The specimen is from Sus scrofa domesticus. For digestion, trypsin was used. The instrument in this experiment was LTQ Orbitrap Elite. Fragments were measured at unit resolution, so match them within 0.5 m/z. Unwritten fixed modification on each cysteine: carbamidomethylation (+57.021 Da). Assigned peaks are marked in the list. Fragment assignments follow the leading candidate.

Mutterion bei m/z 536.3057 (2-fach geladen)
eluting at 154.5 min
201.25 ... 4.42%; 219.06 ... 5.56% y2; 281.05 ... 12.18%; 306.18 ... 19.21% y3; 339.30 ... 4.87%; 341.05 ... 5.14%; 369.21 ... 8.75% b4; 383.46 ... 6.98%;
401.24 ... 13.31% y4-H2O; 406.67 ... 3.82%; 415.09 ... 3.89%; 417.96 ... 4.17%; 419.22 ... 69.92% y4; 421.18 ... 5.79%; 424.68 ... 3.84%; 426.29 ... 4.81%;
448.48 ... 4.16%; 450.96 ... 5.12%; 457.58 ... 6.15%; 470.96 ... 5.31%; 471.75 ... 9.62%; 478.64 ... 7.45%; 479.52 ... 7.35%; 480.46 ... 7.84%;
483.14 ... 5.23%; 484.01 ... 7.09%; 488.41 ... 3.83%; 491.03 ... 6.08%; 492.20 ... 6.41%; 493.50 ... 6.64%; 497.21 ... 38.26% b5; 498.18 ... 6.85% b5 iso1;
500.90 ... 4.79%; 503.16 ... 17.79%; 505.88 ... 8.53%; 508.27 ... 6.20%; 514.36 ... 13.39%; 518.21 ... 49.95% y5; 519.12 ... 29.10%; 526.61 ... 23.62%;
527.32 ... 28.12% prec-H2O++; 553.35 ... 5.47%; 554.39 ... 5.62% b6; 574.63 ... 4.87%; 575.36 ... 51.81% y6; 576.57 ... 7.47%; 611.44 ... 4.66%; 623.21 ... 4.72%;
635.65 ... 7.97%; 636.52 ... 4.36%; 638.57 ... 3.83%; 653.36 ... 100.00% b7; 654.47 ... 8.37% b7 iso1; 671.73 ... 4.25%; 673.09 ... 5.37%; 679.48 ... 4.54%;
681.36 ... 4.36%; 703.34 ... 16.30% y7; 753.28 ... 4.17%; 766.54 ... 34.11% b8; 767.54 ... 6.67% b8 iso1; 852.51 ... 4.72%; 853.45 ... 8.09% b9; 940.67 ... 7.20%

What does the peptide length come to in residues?
11 amino acid residues.

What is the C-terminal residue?
L/I, leucine or isoleucine.

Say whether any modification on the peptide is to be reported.
No reportable modification.

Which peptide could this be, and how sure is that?
* ASPLQGVLSSL 99%

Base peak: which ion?
For m/z 653.36, the assignment is b7: the first 7 residues (ASPLQGV), charge 1+.

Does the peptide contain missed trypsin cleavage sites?
No missed cleavages.

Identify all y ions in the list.
y2, y3, y4, y5, y6 and y7.